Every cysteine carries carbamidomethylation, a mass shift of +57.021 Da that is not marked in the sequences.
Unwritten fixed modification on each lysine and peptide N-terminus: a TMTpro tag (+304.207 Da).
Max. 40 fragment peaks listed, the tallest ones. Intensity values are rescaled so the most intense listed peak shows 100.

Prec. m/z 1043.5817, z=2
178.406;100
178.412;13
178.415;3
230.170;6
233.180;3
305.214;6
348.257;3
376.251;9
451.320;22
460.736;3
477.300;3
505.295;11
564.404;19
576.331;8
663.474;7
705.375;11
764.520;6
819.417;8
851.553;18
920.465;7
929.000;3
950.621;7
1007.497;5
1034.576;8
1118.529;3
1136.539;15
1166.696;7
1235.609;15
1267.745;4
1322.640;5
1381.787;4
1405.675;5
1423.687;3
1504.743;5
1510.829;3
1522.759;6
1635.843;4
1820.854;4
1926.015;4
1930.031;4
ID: AEAENTSEVSTVLK, probability 0.99
Calculated mass: 2085.1451 Da
Explained intensity: 62%
Backbone bonds with an ion: 13 of 13
Taxon: Homo sapiens
Measured neutral mass: 2085.149 Da
Marked peaks: 305.214 -> intact tag | 348.257 -> a1 | 376.251 -> b1 | 451.320 -> y1 | 477.300 -> a2 | 505.295 -> b2 | 564.404 -> y2 | 576.331 -> b3 | 663.474 -> y3 | 705.375 -> b4 | 764.520 -> y4 | 819.417 -> b5 | 851.553 -> y5 | 920.465 -> b6 | 950.621 -> y6 | 1007.497 -> b7 | 1034.576 -> prec-H2O++ | 1118.529 -> b8-H2O | 1136.539 -> b8 | 1166.696 -> y8 | 1235.609 -> b9 | 1267.745 -> y9 | 1322.640 -> b10 | 1381.787 -> y10 | 1405.675 -> b11-H2O | 1423.687 -> b11 | 1504.743 -> b12-H2O | 1510.829 -> y11 | 1522.759 -> b12 | 1635.843 -> b13

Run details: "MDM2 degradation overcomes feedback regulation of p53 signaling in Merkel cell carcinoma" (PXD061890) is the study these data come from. This sample is of Homo sapiens origin. Enzyme used for proteolysis: trypsin. The instrument in this experiment was Orbitrap Fusion Lumos; ions were fragmented by HCD.